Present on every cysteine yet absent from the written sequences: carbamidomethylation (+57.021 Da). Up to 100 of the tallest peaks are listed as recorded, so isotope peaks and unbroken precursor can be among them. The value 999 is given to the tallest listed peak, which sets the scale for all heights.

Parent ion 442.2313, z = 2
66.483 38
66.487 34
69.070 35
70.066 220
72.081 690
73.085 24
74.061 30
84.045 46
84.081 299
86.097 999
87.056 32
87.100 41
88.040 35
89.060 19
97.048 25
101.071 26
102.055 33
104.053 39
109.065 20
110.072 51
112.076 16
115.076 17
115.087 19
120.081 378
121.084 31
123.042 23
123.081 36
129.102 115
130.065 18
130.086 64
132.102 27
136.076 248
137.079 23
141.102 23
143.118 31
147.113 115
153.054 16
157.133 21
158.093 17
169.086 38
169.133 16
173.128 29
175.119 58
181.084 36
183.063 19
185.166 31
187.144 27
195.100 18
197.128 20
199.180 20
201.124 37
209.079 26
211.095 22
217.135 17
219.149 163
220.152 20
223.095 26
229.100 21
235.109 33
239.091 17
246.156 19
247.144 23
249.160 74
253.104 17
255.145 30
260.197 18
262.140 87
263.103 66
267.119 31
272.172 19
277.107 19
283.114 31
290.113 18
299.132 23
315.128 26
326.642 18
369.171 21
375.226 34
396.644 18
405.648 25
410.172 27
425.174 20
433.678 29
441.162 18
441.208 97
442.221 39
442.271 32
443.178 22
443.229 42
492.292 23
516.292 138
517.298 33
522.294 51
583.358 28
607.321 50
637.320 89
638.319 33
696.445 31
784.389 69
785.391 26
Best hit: VFDFLDK
Estimated confidence: very strong
Mods: none; Chemical formula: C43H62N8O12; Matched intensity: 57%; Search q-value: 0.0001; Taxon: Giardia intestinalis
Fragment annotation:
- 72.08: imm V
- 73.09: imm V 13C
- 84.08: imm K-NH3
- 86.10: imm L/I
- 87.10: imm L/I 13C
- 88.04: imm D
- 120.08: imm F
- 121.08: imm F 13C
- 129.10: y(1)-H2O
- 130.09: y(1)-NH3
- 147.11: y(1)
- 219.15: a(2)
- 220.15: a(2) 13C
- 235.11: int FD-CO
- 247.14: b(2)
- 262.14: y(2)
- 263.10: int FD
- 375.23: y(3)
- 410.17: int FDF
- 522.29: y(4)
- 637.32: y(5)
- 638.32: y(5) 13C
- 784.39: y(6)
- 785.39: y(6) 13C

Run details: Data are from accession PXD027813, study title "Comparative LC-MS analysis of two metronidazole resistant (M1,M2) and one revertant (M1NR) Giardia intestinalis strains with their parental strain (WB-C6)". Source organism: Giardia lamblia ATCC 50803. The proteins were cleaved with trypsin. Fragmentation was carried out by HCD, with Q Exactive Plus as the instrument.